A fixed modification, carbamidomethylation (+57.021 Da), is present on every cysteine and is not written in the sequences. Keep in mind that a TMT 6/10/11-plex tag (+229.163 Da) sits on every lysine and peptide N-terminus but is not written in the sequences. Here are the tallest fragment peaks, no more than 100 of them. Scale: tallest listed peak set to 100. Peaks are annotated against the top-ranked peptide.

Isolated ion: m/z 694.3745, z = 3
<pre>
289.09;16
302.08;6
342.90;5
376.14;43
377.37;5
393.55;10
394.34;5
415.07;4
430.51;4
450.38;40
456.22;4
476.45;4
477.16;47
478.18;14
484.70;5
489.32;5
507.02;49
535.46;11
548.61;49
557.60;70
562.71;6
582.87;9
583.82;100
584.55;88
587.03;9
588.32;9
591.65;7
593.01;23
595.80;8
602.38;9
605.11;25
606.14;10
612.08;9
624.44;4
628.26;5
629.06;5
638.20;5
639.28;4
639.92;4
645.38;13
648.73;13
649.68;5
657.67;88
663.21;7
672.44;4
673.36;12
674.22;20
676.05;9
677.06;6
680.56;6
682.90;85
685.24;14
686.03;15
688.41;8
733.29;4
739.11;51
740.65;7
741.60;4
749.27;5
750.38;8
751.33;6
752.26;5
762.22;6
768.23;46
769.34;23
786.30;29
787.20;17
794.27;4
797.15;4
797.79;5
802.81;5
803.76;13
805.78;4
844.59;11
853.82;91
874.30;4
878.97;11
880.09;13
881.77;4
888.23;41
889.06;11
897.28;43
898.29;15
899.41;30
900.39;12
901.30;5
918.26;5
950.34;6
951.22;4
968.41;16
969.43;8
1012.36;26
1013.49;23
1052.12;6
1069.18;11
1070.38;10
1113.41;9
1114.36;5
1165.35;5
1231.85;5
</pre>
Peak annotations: 289.09 y2; 376.14 y3; 477.16 y4; 478.18 y4 13C; 484.70 y8 2+; 535.46 y9 2+; 557.60 b8 2+; 583.82 b9-H2O 2+; 591.65 y10 2+; 593.01 b9 2+; 605.11 y5; 606.14 y5 13C; 657.67 b10 2+; 673.36 b4; 739.11 b11 2+; 768.23 y6; 786.30 b5; 787.20 b5 13C; 802.81 b12 2+; 853.82 b13 2+; 897.28 y7; 898.29 y7 13C; 899.41 b6; 900.39 b6 13C; 950.34 y8-H2O; 951.22 y8-H2O 13C; 968.41 y8; 969.43 y8 13C; 1113.41 b8; 1114.36 b8 13C
Proposed peptide: SIENILLTAEYQTSNR (99%)
Monoisotopic mass: 2080.1003 Da; Share of listed intensity explained: 50%; Bonds covered: 11 of 15; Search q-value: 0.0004; Protein: Sucrase-isomaltase, intestinal (Mgam, A0A571BF69); Protein positions: 141-156; Peptide ends: one end was not made by the enzyme

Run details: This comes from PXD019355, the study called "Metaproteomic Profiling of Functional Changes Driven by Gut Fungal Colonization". The sample derives from Mus musculus. The sample: material: jejunal tissue. Digested with trypsin. Tandem mass spectra were obtained on Orbitrap Fusion Lumos by means of CID fragmentation. Fragments were measured at unit resolution, so match them within 0.5 m/z.